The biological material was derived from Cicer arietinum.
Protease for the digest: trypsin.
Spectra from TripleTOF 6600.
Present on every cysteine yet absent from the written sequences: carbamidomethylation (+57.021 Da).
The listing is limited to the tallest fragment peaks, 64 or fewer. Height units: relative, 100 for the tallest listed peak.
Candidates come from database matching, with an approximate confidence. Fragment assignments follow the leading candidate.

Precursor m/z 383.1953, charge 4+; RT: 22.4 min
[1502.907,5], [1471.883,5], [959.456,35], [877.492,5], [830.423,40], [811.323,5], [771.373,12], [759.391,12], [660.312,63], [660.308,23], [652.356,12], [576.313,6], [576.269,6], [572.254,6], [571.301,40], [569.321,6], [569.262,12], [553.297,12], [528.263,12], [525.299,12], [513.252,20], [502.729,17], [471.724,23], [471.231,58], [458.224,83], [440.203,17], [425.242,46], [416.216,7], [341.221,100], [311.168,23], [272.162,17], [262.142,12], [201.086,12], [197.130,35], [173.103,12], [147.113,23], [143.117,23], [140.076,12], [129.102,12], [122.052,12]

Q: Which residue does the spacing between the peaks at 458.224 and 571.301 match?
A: The distance between the peaks is 113.077, which fits the residue mass of leucine or isoleucine (L/I), 113.084.

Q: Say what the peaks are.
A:
b4+ 458.224
y8-H2O++ 471.231
b5+ 571.301
y7+ 830.423
y8+ 959.456
y1+ 147.113
b3-H2O+ 311.168
y8-NH3++ 471.724
y5+ 660.308
y4+ 513.252
y1-H2O+ 129.102
EA internal 201.086
y2+ 262.142
y9-NH3++ 528.263
b5-H2O+ 553.297
y6+ 759.391
b7+ 771.373

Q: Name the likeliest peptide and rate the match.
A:
#1 AKEEIEAVFNHDK, high, 99%

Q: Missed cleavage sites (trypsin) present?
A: 1 (after K2).

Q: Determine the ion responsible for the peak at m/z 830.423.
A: The signal at m/z 830.423 is annotated y7+: the last 7 residues (AVFNHDK), charge 1+.

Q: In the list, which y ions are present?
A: y1, y2, y4, y5, y6, y7 and y8.

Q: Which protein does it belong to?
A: Uncharacterized protein LOC101514525 (LOC101514525, A0A1S2YV34), residues 26 to 38.